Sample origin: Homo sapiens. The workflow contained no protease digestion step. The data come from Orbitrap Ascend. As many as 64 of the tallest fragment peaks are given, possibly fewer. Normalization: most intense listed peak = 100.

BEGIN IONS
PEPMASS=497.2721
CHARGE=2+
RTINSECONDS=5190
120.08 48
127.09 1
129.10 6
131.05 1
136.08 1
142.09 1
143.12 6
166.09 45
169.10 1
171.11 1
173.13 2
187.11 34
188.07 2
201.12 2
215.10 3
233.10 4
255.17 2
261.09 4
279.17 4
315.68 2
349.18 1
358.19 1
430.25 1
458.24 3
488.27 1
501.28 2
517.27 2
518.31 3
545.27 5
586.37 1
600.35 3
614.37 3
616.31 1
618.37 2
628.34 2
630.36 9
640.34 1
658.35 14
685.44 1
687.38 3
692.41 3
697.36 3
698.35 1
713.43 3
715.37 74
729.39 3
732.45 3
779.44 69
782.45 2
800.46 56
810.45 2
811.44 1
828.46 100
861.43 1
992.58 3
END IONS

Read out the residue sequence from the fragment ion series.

The precursor's neutral mass is 992.530 Da, given m/z 497.2721 and charge 2+.

In the y series, reading runs from the C-terminus and begins at water plus a proton (19.018):
y1 166.09: +147.07 = F
y2 279.17: +113.08 = L/I
y? 692.41: +413.24 = a gap, not read here
y? 779.44: +87.03 = S
End of the y ladder to MH+: 214.10 = possibly D + V (order not shown)

b-ion series, N-terminus onward, starting at 1.007 (a proton):
b2 215.10: +214.09 = possibly D + V (order not shown)
b4 458.24: +243.14 = possibly D + K, or R + S (order not shown)
b5 545.27: +87.03 = S
b6 658.35: +113.08 = L/I
b7 715.37: +57.02 = G
b8 828.46: +113.09 = L/I
Difference between MH+ less water and the last b ion: 147.07 = F

Between the cleavages of b 458.24 and y 692.41, by the precursor mass: 156.11 = R

Partial sequence: [214.09]SRSLGLF. I and L are not distinguished.

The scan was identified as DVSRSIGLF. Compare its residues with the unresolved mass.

214.09 Da is DV, whose residues add up to 214.095.
Calculated mass 992.529 Da; observed 992.530 Da.

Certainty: 99%
Annotation: 166.09: y1 | 279.17: y2 | 692.41: y6 | 779.44: y7 | 215.10: b2 | 458.24: b4 | 545.27: b5 | 658.35: b6 | 715.37: b7 | 358.19: b7²⁺ | 828.46: b8 | 640.34: b6-H2O | 697.36: b7-H2O | 698.35: b7-NH3 | 349.18: b7-H2O²⁺ | 810.45: b8-H2O | 187.11: a2 | 517.27: a5 | 630.36: a6 | 687.38: a7 | 800.46: a8 | 488.27: prec-H2O²⁺ | 143.12: int(IG-CO) | 171.11: int(IG) | 173.13: int(SI-CO) | 201.12: int(SI) | 120.08: immonium F